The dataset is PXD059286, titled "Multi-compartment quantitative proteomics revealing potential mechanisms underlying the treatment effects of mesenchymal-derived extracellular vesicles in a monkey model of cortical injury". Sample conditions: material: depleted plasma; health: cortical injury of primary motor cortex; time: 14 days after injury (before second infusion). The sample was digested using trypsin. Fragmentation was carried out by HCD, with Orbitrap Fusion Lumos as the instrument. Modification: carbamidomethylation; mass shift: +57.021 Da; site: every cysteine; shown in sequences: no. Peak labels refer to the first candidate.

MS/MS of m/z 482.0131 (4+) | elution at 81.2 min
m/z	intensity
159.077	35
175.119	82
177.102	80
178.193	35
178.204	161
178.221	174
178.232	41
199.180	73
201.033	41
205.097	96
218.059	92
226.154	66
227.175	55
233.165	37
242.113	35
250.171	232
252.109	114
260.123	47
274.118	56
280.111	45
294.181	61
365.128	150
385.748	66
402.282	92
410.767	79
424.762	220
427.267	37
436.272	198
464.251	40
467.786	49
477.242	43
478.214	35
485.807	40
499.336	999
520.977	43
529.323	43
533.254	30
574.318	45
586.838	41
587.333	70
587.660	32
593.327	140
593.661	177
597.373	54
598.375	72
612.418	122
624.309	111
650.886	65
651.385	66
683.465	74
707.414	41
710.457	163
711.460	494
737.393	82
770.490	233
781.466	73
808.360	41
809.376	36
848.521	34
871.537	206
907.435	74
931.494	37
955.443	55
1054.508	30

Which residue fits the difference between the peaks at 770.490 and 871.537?
Delta = 101.047; match: threonine (T) (residue mass 101.048).

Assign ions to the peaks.
159.077 = internal-TG | 175.119 = y1 | 177.102 = a2 | 205.097 = b2 | 218.059 = internal-GC | 226.154 = internal-PK | 242.113 = internal-TGT-H2O | 250.171 = y4++ | 260.123 = internal-TGT | 365.128 = b3 | 385.748 = y7++ | 402.282 = y3 | 427.267 = y8-H2O++ | 436.272 = y8++ | 478.214 = b8++ | 485.807 = y9++ | 499.336 = y4 | 520.977 = y14+++ | 529.323 = y10++ | 574.318 = y15+++ | 586.838 = y11++ | 593.327 = y16+++ | 593.661 = y16+++ M+1 | 612.418 = y5 | 650.886 = y12++ | 651.385 = y12++ M+1 | 770.490 = y7 | 871.537 = y8 | 955.443 = b8 | 1054.508 = b9

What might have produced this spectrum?
FGCFLKDSVTGTLPKVR - 99%

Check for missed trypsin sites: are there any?
No cut occurred after K6 and K15, so the count is 2.